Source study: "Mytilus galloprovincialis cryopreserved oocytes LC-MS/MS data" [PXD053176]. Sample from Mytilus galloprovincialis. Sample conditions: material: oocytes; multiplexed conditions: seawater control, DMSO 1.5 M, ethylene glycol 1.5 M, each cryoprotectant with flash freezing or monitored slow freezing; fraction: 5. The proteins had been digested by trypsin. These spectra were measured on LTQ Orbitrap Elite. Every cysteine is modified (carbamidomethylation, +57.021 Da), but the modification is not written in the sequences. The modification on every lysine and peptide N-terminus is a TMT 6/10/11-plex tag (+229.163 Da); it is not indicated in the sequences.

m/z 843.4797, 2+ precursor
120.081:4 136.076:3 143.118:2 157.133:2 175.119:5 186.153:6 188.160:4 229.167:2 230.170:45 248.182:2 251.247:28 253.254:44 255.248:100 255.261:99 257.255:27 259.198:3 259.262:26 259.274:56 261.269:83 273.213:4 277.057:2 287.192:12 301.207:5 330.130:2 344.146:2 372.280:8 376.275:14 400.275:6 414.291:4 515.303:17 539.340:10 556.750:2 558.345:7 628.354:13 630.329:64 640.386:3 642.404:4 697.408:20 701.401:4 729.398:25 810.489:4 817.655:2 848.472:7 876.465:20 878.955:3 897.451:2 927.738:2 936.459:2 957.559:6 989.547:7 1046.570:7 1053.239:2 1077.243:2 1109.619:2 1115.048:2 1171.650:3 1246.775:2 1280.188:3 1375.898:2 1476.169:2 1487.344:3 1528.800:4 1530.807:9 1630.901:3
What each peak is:
376.275,y1 +K
539.340,y2 +Y
640.386,y3 +T
697.408,y4 +G
810.489,y5 +L
957.559,y6 +F
1171.650,y8 +DV
287.192,b1 +G
400.275,b2 +L
515.303,b3 +D
630.329,b4 +D
729.398,b5 +V
876.465,b6 +F
989.547,b7 +L
1046.570,b8 +G
259.198,a1
372.280,a2
701.401,a5
848.472,a6
330.130,int(DDV)
344.146,int(LDD)
120.081,imm(F)
136.076,imm(Y)
230.170,whole tag
Candidate sequences:
- GLDDVFLGTYK (prob. 0.99)
Mods: only the fixed ones; Formula: C73[13C]8H126N14[15N]2O22; Bonds covered: 10 of 10; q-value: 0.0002; Protein: Cytochrome b5 heme-binding domain-containing protein (MGAL_10B090606, A0A8B6EGJ7); Residues: 120-130; Species: Mytilus galloprovincialis; Precursor neutral mass: 1684.945 Da; Order not shown by the fragments: none